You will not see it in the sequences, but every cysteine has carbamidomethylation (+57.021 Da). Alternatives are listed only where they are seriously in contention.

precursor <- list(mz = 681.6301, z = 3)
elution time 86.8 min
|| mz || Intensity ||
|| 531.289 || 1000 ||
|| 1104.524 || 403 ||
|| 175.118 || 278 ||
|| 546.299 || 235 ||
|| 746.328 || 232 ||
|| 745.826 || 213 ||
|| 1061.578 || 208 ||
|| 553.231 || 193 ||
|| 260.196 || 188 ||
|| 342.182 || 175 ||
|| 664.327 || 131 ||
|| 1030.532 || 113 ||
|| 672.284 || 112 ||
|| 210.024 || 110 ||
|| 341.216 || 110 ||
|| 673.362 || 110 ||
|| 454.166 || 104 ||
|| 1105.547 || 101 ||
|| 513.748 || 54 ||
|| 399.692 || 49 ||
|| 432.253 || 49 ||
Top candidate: GDGSHVFSDDLDDHNSAVR
Probability correct: 99%
Elemental formula: C83H123N27O34
Calculated monoisotopic mass: 2041.8726 Da
Error: -2.0 ppm
Backbone bonds with an ion: 9 of 18
Source protein: Endolytic murein transglycosylase (yceG, Q88LL2)
Position in protein: 320-338
Organism: Pseudomonas putida
Neutral mass: 2041.868 Da
Explained peaks: 175.118: y1, 342.182: y6 2+, 399.692: y7 2+, 432.253: y4, 454.166: b5, 513.748: y9 2+, 546.299: y5, 553.231: b6, 672.284: y12 2+, 745.826: y13 2+, 746.328: y13 2+ 13C

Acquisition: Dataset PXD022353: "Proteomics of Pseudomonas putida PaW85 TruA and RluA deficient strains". The analysed material came from Pseudomonas putida KT2440. Sample details: strain: PaW85 (KT2440 isogenic); material: whole cells; genotype: rluA deletion; medium: M9 glucose + casamino acids; time: mid-log phase. The peptides result from digestion with trypsin. The spectra were recorded on LTQ Orbitrap XL.